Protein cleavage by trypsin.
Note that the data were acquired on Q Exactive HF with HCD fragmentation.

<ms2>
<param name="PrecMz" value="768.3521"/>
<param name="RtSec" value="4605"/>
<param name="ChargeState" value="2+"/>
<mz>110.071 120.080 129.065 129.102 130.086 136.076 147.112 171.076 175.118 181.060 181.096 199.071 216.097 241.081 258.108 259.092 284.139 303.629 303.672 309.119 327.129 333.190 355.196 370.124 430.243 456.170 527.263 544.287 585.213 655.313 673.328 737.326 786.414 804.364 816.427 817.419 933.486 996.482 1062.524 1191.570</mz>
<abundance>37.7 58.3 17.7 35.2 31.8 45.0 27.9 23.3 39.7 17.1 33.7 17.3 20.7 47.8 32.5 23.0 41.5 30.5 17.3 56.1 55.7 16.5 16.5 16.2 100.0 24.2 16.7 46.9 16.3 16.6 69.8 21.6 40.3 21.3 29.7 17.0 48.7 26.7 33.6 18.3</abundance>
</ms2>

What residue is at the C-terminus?
Lysine, i.e. K.

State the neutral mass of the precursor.
1534.690 Da, found by subtracting 1.00728 from the m/z and multiplying the difference by 2.

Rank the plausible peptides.
ESQEEFLENPWK
Posterior probability: 0.99
Competing matches: n/a

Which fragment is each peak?
147.112 → y1
333.190 → y2
430.243 → y3
544.287 → y4
673.328 → y5
786.414 → y6
933.486 → y7
1062.524 → y8
1191.570 → y9
129.102 → y1-H2O
130.086 → y1-NH3
527.263 → y4-NH3
655.313 → y5-H2O
199.071 → b2-H2O
327.129 → b3-H2O
456.170 → b4-H2O
585.213 → b5-H2O
216.097 → internal SQ
241.081 → internal EE-H2O
258.108 → internal QE
259.092 → internal EE
284.139 → internal PW
120.080 → F immonium

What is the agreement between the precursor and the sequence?
-2.8 ppm, based on a calculated m/z of 768.3543.

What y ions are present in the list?
y1, y2, y3, y4, y5, y6, y7, y8 and y9.